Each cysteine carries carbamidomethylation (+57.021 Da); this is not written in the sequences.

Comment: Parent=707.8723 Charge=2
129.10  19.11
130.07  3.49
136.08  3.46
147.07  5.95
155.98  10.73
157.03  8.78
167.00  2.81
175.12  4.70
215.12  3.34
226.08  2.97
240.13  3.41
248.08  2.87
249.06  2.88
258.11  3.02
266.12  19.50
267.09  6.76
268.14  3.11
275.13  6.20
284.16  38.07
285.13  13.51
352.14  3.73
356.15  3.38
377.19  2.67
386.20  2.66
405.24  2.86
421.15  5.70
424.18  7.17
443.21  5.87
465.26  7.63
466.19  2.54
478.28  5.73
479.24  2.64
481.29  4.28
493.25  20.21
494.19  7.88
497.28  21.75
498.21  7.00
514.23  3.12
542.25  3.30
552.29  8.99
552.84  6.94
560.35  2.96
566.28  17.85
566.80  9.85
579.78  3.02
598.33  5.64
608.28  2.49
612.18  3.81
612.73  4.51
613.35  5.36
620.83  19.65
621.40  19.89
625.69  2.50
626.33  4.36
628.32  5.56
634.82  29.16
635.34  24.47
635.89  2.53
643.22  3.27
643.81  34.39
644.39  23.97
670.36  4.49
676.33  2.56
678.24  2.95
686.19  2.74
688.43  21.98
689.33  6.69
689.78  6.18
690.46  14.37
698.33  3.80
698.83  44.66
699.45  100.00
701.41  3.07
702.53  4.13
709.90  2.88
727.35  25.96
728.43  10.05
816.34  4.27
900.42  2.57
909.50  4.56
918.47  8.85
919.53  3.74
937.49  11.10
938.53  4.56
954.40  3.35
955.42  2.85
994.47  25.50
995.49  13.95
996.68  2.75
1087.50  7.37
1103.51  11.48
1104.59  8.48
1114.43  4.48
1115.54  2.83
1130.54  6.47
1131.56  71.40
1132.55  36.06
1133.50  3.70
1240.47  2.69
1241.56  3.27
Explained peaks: 147.07: y1 +K, 284.16: y2 +H, 421.15: y3 +H, 478.28: y4 +G, 688.43: y6 +PL, 918.47: y8 +MV, 1130.54: y10 +PD, 285.13: b2 +RQ, 497.28: b4 +PD, 628.32: b5 +M, 727.35: b6 +V, 937.49: b8 +PL, 994.47: b9 +G, 1131.56: b10 +H, 634.82: b11 2+ +H, 266.12: y2-H2O, 670.36: y6-H2O, 1241.56: y11-NH3, 620.83: y11-H2O 2+, 909.50: a8, 129.10: a1 or y1-H2O, 566.28: b10 2+ or y10 2+, 698.83: prec-H2O 2+, 498.21: b4 isotope, 689.33: y6 isotope, 728.43: b6 isotope, 938.53: b8 isotope, 995.49: b9 isotope, 1132.55: b10 isotope
Proposed sequence: RQPDMVPLGHHK
Estimated probability: 99%
Other possibilities: none found
Molecular formula: C61H99N21O16S
Calculated monoisotopic mass: 1413.7299 Da
Mass error: +0.1 ppm
Intensity explained: 49%
Protein match: Polyunsaturated fatty acid lipoxygenase ALOX12 (ALOX12, P18054)
Location: 600-611
Species: Homo sapiens
Precursor neutral mass: 1413.730 Da
Order taken from the database: R1-Q2, P3-D4, P7-L8

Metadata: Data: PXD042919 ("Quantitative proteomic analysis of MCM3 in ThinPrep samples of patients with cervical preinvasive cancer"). Sample from Homo sapiens. Pilot clinical proteomics study testing whether proteins measured in residual ThinPrep cervical cytology samples (notably MCM3 and EVPL) can discriminate women with no lesion (NILM), ASC-US and low-grade lesion or worse (≥LSIL). These runs are the label-free DDA shotgun analyses of individual patient ThinPrep samples, measured in monthly batches on two Orbitrap instruments; targeted PRM was used for quantification. Experimental condition: material: cervical cytology cells (ThinPrep liquid-based sample); method: Orbitrap Fusion, DDA. Protease for the digest: trypsin. The fragment scans are low resolution (about ±0.5 m/z).